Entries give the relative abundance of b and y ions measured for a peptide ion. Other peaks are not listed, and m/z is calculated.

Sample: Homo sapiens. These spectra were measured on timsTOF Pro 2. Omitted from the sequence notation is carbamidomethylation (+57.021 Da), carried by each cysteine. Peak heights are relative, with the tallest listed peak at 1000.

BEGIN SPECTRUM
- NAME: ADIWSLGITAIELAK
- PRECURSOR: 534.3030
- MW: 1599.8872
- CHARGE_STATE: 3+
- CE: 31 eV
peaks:
[331.234:418] "y3"
[460.277:296] "y4"
[486.235:487] "b4"
[573.267:286] "b5"
[573.361:735] "y5"
[644.398:862] "y6"
[743.372:619] "b7"
[745.445:1000] "y7"
[858.529:783] "y8"
[915.551:190] "y9"
[1115.667:190] "y11"
END SPECTRUM

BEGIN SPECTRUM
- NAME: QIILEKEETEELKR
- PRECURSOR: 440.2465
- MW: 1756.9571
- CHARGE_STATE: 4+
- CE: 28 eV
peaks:
[303.214:1000] "y2"
[416.298:529] "y3"
[468.318:457] "b4"
[492.274:479] "b8(2+)"
[517.262:964] "y8(2+)"
[545.341:786] "y4"
[581.309:864] "y9(2+)"
[645.830:671] "y10(2+)"
[674.383:64] "y5"
[702.372:529] "y11(2+)"
[775.431:529] "y6"
[815.457:329] "y13(2+)"
[904.473:464] "y7"
[1033.516:557] "y8"
[1161.611:400] "y9"
[1290.654:457] "y10"
[1516.822:64] "y12"
END SPECTRUM

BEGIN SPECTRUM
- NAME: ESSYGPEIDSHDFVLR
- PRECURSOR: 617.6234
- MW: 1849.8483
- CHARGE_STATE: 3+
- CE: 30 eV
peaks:
[467.177:396] "b4"
[494.746:42] "y8(2+)"
[551.288:1000] "y9(2+)"
[615.809:410] "y10(2+)"
[649.367:368] "y5"
[664.336:514] "y11(2+)"
[692.846:627] "y12(2+)"
[774.378:363] "y13(2+)"
[786.426:335] "y6"
[817.894:349] "y14(2+)"
[861.410:358] "y15(2+)"
[873.458:231] "y7"
[988.485:203] "y8"
[1101.569:250] "y9"
END SPECTRUM

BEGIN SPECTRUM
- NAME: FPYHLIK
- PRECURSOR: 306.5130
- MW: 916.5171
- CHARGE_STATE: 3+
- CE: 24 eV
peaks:
[260.197:1000] "y2"
[273.129:742] "b4(2+)"
[373.281:403] "y3"
[510.340:379] "y4"
[673.403:355] "y5"
END SPECTRUM

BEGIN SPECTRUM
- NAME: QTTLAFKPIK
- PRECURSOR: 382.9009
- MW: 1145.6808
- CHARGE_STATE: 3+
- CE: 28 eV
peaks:
[260.197:164] "y2"
[357.250:308] "y3"
[408.771:167] "y7(2+)"
[444.245:236] "b4"
[444.253:174] "b8(2+)"
[459.295:281] "y8(2+)"
[485.345:570] "y4"
[515.282:154] "b5"
[632.413:1000] "y5"
[703.450:341] "y6"
[816.534:281] "y7"
[917.582:167] "y8"
END SPECTRUM

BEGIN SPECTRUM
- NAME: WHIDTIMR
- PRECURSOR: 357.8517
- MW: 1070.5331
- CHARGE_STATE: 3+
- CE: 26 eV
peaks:
[306.159:1000] "y2"
[324.146:250] "b2"
[419.243:258] "y3"
[437.230:140] "b3"
[449.218:97] "b7(2+)"
[520.291:124] "y4"
[552.257:146] "b4"
[635.318:144] "y5"
[653.304:131] "b5"
[748.402:123] "y6"
END SPECTRUM

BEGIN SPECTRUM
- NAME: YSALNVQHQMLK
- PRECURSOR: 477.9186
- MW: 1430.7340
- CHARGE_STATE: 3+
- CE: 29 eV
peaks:
[555.808:968] "y9(2+)"
[634.843:830] "y11(2+)"
[656.355:521] "y5"
[784.413:362] "y6"
[883.482:394] "y7"
[913.453:96] "b8"
[997.525:1000] "y8"
[1110.609:468] "y9"
END SPECTRUM

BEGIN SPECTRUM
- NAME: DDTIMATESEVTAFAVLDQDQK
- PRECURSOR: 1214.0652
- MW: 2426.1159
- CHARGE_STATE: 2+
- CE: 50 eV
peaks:
[332.109:375] "b3"
[445.193:471] "b4"
[576.233:702] "b5"
[647.271:539] "b6"
[746.368:731] "y6"
[845.436:769] "y7"
[877.361:192] "b8"
[916.473:798] "y8"
[964.393:740] "b9"
[1063.542:1000] "y9"
[1093.435:702] "b10"
[1134.579:519] "y10"
[1192.504:615] "b11"
[1235.627:596] "y11"
END SPECTRUM